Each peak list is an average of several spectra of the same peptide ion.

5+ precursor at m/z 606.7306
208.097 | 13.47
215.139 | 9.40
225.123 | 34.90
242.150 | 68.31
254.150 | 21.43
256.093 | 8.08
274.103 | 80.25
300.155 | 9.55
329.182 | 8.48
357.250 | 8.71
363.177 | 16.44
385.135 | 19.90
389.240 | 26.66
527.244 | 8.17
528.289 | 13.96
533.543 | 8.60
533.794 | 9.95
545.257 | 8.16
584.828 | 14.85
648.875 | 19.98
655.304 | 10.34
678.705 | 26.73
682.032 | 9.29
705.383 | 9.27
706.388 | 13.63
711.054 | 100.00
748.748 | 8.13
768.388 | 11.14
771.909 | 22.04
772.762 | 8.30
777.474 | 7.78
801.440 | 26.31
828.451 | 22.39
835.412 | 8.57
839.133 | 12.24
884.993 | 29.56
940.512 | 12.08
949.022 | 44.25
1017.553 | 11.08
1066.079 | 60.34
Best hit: IQSGELSAIPHQLIMDKIYDVLRAYR
Posterior probability: 0.99
Mods: none
Molecular formula: C136H221N37O39S
Calculated monoisotopic mass: 3028.6168 Da
Matched intensity: 82%
Backbone bonds with an ion: 16 of 25
Protein: D-tagatose-1,6-bisphosphate aldolase subunit GatZ (gatZ, P0C8J8)
Residues: 390-415
Organism: Escherichia coli
Order not shown by the fragments: I1-Q2, G4-E5, S7-A8, Y19-D20, V21-R26
Identified fragments:
711.054: y17+++
274.103: internal-SGE
242.150: b2
1066.079: y17++
949.022: y15++
225.123: b2-NH3
884.993: y14++
678.705: y16+++
389.240: y6++
801.440: y20+++
828.451: y13++
771.909: y12++
648.875: y10++
363.177: internal-PHQ
584.828: y9++
528.289: y8++
706.388: y11++
839.133: y21+++
940.512: y15-NH3++
768.388: b8-H2O
1017.553: y16++
300.155: internal-GEL
329.182: b3
748.748: y18+++
256.093: internal-SGE-H2O
777.474: y6

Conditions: The analysed material came from Escherichia coli. Note that fragmentation was by HCD.